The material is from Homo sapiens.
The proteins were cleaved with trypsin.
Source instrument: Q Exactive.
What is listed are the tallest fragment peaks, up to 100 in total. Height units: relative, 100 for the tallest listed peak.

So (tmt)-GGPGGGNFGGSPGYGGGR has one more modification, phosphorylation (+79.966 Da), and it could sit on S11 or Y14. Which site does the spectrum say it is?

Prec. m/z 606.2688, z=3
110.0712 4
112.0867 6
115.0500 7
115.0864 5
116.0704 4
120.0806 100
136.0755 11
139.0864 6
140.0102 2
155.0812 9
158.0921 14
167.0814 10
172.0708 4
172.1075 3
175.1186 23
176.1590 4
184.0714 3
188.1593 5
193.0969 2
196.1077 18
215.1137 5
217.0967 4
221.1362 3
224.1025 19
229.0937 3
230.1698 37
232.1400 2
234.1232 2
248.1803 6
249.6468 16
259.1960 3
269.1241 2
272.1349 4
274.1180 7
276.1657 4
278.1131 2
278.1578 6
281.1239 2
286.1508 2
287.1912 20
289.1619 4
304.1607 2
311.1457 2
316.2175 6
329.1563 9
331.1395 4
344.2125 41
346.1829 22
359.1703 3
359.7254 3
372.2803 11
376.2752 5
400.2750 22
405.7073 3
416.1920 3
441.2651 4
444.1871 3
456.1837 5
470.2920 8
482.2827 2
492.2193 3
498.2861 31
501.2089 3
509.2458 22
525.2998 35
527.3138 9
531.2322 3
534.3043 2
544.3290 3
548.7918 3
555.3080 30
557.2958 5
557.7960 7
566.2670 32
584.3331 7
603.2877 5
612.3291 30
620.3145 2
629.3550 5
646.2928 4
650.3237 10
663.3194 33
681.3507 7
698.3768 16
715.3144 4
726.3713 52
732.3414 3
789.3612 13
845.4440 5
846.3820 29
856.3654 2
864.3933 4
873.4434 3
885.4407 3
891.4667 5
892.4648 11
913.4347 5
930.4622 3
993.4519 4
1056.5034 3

Result: site S11, (tmt)-GGPGGGNFGGS(ph)PGYGGGR. A fit to y5 at 509.2458, y6 at 566.2670 and y7 at 663.3194 is obtained with S11 and not with Y14.

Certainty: 0.99
Ions assigned: 120.0806 = imm(F), 726.3713 = b7, 344.2125 = b2, 230.1698 = intact tag, 663.3194 = y7, 566.2670 = y6, 498.2861 = b4, 555.3080 = b5, 612.3291 = b6, 846.3820 = y10-H3PO4, 175.1186 = y1, 346.1829 = y4, 509.2458 = y5, 287.1912 = b1, 698.3768 = a7, 158.0921 = y1-NH3, 789.3612 = y9-H3PO4, 136.0755 = imm(Y), 155.0812 = int GP, 527.3138 = a5, 329.1563 = y4-NH3, 470.2920 = a4, 584.3331 = a6, 115.0500 = int GG, 112.0867 = imm(R-NH3), 316.2175 = a2, 845.4440 = a8, 215.1137 = y2-NH3, 913.4347 = b9-NH3, 289.1619 = y3, 172.0708 = int GN, 646.2928 = y7-NH3, 441.2651 = b3, 993.4519 = y11-H3PO4, 272.1349 = y3-NH3, 930.4622 = b9, 492.2193 = y5-NH3, 259.1960 = a1, 732.3414 = y8-H3PO4, 229.0937 = int GGN, 873.4434 = b8, 1056.5034 = b11-H3PO4, 232.1400 = y2, 278.1131 = int GYG, 269.1241 = int GPGG